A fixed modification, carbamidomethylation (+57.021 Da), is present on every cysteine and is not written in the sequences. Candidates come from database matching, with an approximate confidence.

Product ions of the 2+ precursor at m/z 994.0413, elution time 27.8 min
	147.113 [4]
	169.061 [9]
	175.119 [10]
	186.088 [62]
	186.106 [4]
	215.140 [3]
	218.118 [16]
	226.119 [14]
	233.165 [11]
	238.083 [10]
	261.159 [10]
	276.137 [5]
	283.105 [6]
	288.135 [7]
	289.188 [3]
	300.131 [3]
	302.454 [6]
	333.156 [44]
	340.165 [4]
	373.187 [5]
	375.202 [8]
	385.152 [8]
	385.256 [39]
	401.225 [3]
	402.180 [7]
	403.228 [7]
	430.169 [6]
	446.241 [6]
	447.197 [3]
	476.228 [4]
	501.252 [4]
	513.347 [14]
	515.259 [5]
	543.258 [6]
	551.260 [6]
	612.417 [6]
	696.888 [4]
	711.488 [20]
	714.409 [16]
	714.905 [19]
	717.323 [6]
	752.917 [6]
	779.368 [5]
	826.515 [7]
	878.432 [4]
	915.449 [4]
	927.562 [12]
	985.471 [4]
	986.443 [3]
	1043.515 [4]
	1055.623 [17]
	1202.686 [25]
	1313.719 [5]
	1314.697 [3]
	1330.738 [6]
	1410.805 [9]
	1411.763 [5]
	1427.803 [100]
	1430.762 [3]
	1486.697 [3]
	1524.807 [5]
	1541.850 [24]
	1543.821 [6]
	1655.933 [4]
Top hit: GQFLNPQFQTDVVKPLR
Posterior probability: 0.99
Elemental formula: C91H143N25O25
Calculated monoisotopic mass: 1986.0687 Da
Precursor mass error: -0.3 ppm
Backbone bonds with an ion: 14 of 16
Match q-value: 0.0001
Protein: Translation initiation factor RLI1 (RLI1, Q03195)
Stretches of unproven order: G1-Q2, P15-L16
Marked peaks:
	147.113 [4] (none)
	169.061 [9] (b2-NH3)
	175.119 [10] (y1)
	186.088 [62] (b2)
	186.106 [4] (none)
	215.140 [3] (none)
	218.118 [16] (none)
	226.119 [14] (internal PQ)
	233.165 [11] (internal FL-CO)
	238.083 [10] (none)
	261.159 [10] (internal FL)
	276.137 [5] (internal QF)
	283.105 [6] (none)
	288.135 [7] (none)
	289.188 [3] (none)
	300.131 [3] (none)
	302.454 [6] (none)
	333.156 [44] (b3)
	340.165 [4] (none)
	373.187 [5] (internal PQF)
	375.202 [8] (internal FLN)
	385.152 [8] (none)
	385.256 [39] (y3)
	401.225 [3] (none)
	402.180 [7] (none)
	403.228 [7] (none)
	430.169 [6] (none)
	446.241 [6] (b4)
	447.197 [3] (none)
	476.228 [4] (none)
	501.252 [4] (none)
	513.347 [14] (y4)
	515.259 [5] (none)
	543.258 [6] (b5-NH3)
	551.260 [6] (none)
	612.417 [6] (y5)
	696.888 [4] (none)
	711.488 [20] (y6)
	714.409 [16] (y12²⁺)
	714.905 [19] (y12²⁺+i)
	717.323 [6] (internal PQFQTD)
	752.917 [6] (none)
	779.368 [5] (none)
	826.515 [7] (y7)
	878.432 [4] (none)
	915.449 [4] (none)
	927.562 [12] (y8)
	985.471 [4] (none)
	986.443 [3] (none)
	1043.515 [4] (none)
	1055.623 [17] (y9)
	1202.686 [25] (y10)
	1313.719 [5] (y11-NH3)
	1314.697 [3] (none)
	1330.738 [6] (y11)
	1410.805 [9] (none)
	1411.763 [5] (none)
	1427.803 [100] (y12)
	1430.762 [3] (none)
	1486.697 [3] (none)
	1524.807 [5] (y13-NH3)
	1541.850 [24] (y13)
	1543.821 [6] (none)
	1655.933 [4] (none)

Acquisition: Material from Saccharomyces cerevisiae was analysed. The sample: strain: BY4741; material: anti-HA immunoprecipitate of cell lysate; genotype: wild type; treatment: anti-HA immunoprecipitation; medium: YPD; extract: in-gel tryptic digest. Enzymatic digestion was performed using trypsin. Data were collected with HCD fragmentation on Q Exactive HF.